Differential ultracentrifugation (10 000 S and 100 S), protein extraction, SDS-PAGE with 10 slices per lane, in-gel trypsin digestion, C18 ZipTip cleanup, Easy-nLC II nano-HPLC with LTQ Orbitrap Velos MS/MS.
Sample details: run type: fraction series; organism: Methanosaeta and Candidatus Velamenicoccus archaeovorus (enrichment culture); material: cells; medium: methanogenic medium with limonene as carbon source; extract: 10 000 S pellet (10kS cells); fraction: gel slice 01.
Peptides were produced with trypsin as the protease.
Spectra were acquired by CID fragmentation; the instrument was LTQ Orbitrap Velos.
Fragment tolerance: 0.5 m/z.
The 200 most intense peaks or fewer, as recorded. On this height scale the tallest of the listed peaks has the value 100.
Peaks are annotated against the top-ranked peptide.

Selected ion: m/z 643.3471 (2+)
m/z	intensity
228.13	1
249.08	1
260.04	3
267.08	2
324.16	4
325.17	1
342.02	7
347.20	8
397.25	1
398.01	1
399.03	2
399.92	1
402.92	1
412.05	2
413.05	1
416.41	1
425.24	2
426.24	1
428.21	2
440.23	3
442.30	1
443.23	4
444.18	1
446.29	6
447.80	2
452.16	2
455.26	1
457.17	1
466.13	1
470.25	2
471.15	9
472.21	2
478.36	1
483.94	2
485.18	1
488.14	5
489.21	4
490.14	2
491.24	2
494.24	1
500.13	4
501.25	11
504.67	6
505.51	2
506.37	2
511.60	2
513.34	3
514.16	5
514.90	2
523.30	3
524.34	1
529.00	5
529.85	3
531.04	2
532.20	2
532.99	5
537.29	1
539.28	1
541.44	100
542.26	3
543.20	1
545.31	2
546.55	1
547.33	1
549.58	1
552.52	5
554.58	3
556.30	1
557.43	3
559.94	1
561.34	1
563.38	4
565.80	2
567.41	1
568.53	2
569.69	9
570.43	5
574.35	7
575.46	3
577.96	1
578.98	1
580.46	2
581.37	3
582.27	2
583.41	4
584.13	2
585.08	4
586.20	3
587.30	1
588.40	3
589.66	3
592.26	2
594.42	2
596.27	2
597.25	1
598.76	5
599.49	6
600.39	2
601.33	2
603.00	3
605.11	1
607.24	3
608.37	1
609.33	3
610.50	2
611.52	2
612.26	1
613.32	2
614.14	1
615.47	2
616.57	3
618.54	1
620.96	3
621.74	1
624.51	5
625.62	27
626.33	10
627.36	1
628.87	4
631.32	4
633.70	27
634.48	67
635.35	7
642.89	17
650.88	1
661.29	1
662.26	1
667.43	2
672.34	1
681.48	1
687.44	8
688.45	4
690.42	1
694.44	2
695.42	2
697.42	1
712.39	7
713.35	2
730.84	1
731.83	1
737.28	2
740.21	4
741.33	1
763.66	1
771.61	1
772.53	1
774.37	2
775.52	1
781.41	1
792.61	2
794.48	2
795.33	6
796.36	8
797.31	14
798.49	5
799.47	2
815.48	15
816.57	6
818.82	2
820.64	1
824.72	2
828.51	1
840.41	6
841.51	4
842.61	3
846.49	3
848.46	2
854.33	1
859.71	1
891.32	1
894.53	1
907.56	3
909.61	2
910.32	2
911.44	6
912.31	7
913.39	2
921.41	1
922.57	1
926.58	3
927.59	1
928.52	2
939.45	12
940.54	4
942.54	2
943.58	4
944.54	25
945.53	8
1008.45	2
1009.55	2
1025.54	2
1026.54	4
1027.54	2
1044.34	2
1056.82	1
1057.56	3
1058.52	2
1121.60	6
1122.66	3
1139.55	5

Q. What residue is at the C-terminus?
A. Lysine (K).

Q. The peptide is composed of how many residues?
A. It has 11 residues.

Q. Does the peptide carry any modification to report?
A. No, nothing to report.

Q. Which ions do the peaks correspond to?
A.
347.20: y3 +SIK
446.29: y4 +V
574.35: y5 +Q
687.44: y6 +L
815.48: y7 +Q
944.54: y8 +E
541.44: y9²⁺ +H
569.69: y10²⁺ +G
471.15: b4
712.39: b6 +QL
840.41: b7 +Q
939.45: b8 +V
1026.54: b9 +S
1139.55: b10 +I
926.58: y8-H2O
324.16: b3-H2O
1008.45: b9-H2O
443.23: a4
634.48: p-H2O²⁺
472.21: b4 M+1
575.46: y5 M+1
688.45: y6 M+1
713.35: b6 M+1
816.57: y7 M+1
841.51: b7 M+1
927.59: y8-H2O M+1
940.54: b8 M+1
945.53: y8 M+1
1009.55: b9-H2O M+1
1027.54: b9 M+1

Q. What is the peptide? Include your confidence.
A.
  FGHEQLQVSIK (very high, 99%)

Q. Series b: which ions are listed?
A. b4, b6, b7, b8, b9 and b10.

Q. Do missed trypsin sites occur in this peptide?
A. No, none.

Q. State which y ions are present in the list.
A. y3, y4, y5, y6, y7, y8, y9 and y10.

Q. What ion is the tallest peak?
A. Assignment for m/z 541.44: y9²⁺, i.e. the last 9 residues (HEQLQVSIK), charge 2+.